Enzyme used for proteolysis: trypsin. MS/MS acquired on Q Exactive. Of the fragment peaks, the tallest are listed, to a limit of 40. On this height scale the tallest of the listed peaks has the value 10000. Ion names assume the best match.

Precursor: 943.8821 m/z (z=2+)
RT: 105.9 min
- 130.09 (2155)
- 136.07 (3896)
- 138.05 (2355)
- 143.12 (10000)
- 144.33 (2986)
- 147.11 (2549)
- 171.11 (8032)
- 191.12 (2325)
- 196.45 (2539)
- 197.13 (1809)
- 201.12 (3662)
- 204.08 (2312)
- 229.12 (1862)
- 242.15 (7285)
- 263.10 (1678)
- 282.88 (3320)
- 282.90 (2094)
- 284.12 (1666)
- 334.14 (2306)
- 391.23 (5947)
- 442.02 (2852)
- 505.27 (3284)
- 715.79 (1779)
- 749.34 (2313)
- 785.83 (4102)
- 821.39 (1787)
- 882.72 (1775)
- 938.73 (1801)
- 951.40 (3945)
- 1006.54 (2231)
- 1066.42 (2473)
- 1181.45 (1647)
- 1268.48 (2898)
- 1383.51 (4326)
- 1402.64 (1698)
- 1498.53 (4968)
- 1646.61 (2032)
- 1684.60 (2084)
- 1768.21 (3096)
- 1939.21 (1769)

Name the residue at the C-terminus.
Residue: lysine (K).

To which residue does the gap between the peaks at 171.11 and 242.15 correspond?
The observed gap, 71.04, agrees with the residue mass of alanine (A), 71.04.

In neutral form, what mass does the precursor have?
1885.750 Da, calculated as (m/z − 1.00728) × 2.

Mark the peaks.
y1 at 147.11; y3 at 391.23; y4 at 505.27; y6 at 749.34; y8 at 951.40; y9 at 1066.42; y10 at 1181.45; y11 at 1268.48; y12 at 1383.51; y13 at 1498.53; b2 at 171.11; b3 at 242.15; y1-NH3 at 130.09; a2 at 143.12; internal FD at 263.10; internal AFD at 334.14

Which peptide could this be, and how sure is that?
GIAFDDSDDSDEDNPFK - 0.99

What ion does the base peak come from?
m/z 143.12 = a2; the first 2 residues (GI), charge 1+, minus CO.

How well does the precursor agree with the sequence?
The theoretical m/z is 943.8818, which gives an error of +0.3 ppm.

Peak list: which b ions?
b2 and b3.